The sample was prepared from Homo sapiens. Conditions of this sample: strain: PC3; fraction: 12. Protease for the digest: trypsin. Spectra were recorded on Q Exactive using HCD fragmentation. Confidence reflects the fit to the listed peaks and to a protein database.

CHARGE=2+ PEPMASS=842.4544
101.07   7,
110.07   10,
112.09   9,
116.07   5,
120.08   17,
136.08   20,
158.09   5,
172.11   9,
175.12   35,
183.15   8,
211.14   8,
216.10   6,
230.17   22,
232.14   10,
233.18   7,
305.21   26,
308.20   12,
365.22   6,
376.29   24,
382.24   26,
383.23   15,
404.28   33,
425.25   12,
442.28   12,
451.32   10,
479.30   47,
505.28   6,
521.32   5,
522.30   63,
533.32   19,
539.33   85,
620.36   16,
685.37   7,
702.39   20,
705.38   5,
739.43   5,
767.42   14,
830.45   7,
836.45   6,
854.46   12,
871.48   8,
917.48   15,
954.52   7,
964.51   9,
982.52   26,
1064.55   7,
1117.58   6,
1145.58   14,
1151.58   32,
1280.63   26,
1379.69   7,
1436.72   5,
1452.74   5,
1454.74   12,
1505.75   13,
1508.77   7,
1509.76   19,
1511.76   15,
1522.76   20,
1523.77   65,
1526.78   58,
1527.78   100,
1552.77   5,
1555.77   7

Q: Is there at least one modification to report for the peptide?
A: Yes, the peptide carries a TMTpro tag on the N-terminus.

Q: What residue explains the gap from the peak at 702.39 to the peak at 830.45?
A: Delta = 128.06; match: glutamine (Q) (residue mass 128.06).

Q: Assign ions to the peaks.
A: 175.12: y1 | 232.14: y2 | 442.28: y4 | 539.33: y5 | 702.39: y6 | 830.45: y7 | 917.48: y8 | 1064.55: y9 | 1151.58: y10 | 1280.63: y11 | 404.28: b1 | 533.32: b2 | 620.36: b3 | 767.42: b4 | 854.46: b5 | 982.52: b6 | 1145.58: b7 | 158.09: y1-NH3 | 425.25: y4-NH3 | 522.30: y5-NH3 | 685.37: y6-NH3 | 836.45: b5-H2O | 964.51: b6-H2O | 376.29: a1 | 739.43: a4 | 954.52: a6 | 1117.58: a7 | 183.15: int(PL-CO) | 211.14: int(PL) | 216.10: int(SQ) | 308.20: int(PPL) | 365.22: int(PPLG) | 101.07: immonium Q | 112.09: immonium R-NH3 | 120.08: immonium F | 136.08: immonium Y | 305.21: whole tag

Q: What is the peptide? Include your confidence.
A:
1. [+304.2071]-VESFSQYPPLGR	confident

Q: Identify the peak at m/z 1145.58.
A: For m/z 1145.58, the assignment is b7: the first 7 residues (VESFSQY), charge 1+.

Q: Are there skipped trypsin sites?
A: No, none.

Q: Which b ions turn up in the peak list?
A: b1, b2, b3, b4, b5, b6 and b7.

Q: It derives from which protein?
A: Elongation factor 1-alpha 2 (EEF1A2, Q05639), residues 412 to 423.